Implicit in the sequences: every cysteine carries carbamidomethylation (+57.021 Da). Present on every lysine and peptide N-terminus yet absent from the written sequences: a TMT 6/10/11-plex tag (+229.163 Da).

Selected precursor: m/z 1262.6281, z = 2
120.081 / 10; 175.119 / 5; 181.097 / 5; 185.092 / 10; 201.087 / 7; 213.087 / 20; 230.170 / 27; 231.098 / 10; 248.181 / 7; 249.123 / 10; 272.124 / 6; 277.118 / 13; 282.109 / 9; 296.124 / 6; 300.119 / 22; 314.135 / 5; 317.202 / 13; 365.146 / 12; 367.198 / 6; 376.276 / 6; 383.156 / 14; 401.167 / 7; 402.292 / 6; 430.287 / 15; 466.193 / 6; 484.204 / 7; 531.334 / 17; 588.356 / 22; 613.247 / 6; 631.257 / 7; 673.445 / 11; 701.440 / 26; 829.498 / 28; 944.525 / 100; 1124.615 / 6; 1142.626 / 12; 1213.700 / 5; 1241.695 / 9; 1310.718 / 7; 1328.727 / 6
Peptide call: SLTGLQDPTVSLSPDSTTEFEA
ID confidence: fairly confident, 90%
Other candidates: -
Formula: C106[13C]4H175N24[15N]O42; Precursor error: -0.6 ppm; Explained intensity: 85%; Backbone bonds with an ion: 10 of 21; From protein: FHA domain containing protein (Synpcc7942_0565, Q31QS2); Residues: 199-220; Precursor neutral mass: 2523.242 Da
Peaks accounted for: {"b1 +S": 317.202, "b2 +L": 430.287, "b3 +T": 531.334, "b4 +G": 588.356, "b5 +L": 701.440, "b6 +Q": 829.498, "b7 +D": 944.525, "b9 +PT": 1142.626, "b10 +V": 1241.695, "b11 +S": 1328.727, "y2-18": 201.087, "b9-18": 1124.615, "b11-18": 1310.718, "a2": 402.292, "a5": 673.445, "a10": 1213.700, "int. SP": 185.092, "int. DP": 213.087, "int. TE": 231.098, "int. EF-28": 249.123, "int. EF": 277.118, "int. SPD-18": 282.109, "int. DPT-18": 296.124, "int. SPD": 300.119, "int. DPT": 314.135, "int. PDST": 401.167, "int. PDSTTE": 631.257, "F immonium": 120.081, "tag ion": 230.170}

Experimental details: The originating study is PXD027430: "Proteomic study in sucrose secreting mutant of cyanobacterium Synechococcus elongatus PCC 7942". The sample is from Synechococcus elongatus PCC 7942 = FACHB-805. Sample conditions: strain: PCC 7942. The peptides result from digestion with trypsin. Acquisition instrument: Q Exactive HF.